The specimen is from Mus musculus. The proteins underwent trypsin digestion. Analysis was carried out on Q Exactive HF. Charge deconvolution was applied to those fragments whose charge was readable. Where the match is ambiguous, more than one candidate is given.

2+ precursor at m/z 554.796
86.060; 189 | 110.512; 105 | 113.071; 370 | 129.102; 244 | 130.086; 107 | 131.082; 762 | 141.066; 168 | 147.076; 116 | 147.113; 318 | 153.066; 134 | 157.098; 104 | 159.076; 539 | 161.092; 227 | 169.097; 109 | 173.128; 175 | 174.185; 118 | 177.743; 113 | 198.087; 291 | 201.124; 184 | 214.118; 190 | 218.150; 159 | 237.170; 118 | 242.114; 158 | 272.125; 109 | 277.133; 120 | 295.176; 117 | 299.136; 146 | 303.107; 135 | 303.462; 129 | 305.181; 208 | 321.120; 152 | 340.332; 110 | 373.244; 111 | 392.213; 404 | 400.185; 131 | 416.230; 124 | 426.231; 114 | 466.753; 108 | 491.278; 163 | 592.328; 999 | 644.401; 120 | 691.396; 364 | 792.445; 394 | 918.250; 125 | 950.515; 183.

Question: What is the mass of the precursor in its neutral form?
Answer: 1107.577 Da, i.e. (m/z − 1.00728) × 2.

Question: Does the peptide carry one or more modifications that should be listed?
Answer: None.

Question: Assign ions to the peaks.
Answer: 129.10 [y1-H2O+], 130.09 [y1-NH3+], 131.08 [a2+], 141.07 [b2-H2O+], 147.11 [y1+], 159.08 [b2+], 198.09 [b3-H2O+], 201.12 [y2-NH3+], 218.15 [y2+], 299.14 [b4-H2O+], 305.18 [y3+], 392.21 [y4+], 400.19 [b5-H2O+], 466.75 [y10-H2O++], 491.28 [y5+], 592.33 [y6+], 691.40 [y7+], 792.45 [y8+], 950.52 [y10+]

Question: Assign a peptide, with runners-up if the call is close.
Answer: GTGTTVTVSSAK, 0.99

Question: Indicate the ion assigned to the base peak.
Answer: You are looking at y6+ at m/z 592.328, which corresponds to the last 6 residues (TVSSAK), charge 1+.